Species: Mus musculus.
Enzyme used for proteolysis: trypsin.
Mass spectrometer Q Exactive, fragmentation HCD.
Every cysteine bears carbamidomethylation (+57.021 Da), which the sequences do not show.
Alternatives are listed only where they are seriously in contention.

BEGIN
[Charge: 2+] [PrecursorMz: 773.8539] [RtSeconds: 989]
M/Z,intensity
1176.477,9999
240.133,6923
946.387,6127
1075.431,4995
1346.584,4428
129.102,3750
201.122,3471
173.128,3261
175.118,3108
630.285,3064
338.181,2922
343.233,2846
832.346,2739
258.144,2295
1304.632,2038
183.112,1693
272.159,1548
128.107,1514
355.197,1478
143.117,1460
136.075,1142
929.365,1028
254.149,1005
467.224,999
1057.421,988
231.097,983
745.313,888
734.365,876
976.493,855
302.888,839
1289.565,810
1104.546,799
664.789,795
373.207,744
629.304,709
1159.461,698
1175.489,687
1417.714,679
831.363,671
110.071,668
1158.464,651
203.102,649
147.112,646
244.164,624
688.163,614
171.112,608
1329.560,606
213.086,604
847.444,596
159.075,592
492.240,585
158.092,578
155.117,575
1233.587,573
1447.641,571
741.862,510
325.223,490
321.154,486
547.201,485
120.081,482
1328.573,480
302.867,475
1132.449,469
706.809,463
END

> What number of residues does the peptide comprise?
13 residues in total.

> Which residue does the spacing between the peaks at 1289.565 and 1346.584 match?
The spacing of 57.019 matches glycine (G), whose residue mass is 57.021.

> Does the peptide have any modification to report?
Yes, the peptide is modified: deamidation on Q11.

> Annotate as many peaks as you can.
136.075 (Imm-Y), 143.117 (internal GL-CO), 158.092 (y(1)-NH3), 159.075 (internal TG), 171.112 (internal GL), 173.128 (a(2)), 175.118 (y(1)), 183.112 (b(2)-H2O), 201.122 (b(2)), 203.102 (internal TE-CO), 213.086 (internal TE-H2O), 231.097 (internal TE), 240.133 (b(3)-H2O), 254.149 (internal TGL-H2O), 258.144 (b(3)), 272.159 (internal TGL), 321.154 (y(2)-NH3), 338.181 (y(2)), 373.207 (internal TGLT), 467.224 (y(3)), 630.285 (y(4)), 664.789 (y(11)-H2O^2), 745.313 (y(5)), 832.346 (y(6)), 929.365 (y(7)-NH3), 946.387 (y(7)), 1057.421 (y(8)-H2O), 1075.431 (y(8)), 1158.464 (y(9)-H2O), 1159.461 (y(9)-NH3), 1176.477 (y(9)), 1289.565 (y(10)), 1328.573 (y(11)-H2O), 1329.560 (y(11)-NH3), 1346.584 (y(11)), 1447.641 (y(12))

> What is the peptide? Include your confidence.
VTGLTENSDYQ(+0.98)YR
Certainty: 99%
Lower-ranked matches: none found

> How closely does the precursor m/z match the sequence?
Using the theoretical m/z of 773.8546, one obtains an error of -0.9 ppm.

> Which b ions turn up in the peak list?
b2 and b3.

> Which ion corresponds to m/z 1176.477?
m/z: 1176.477 | Ion: y(9) | Description: the last 9 residues (TENSDYQYR), charge 1+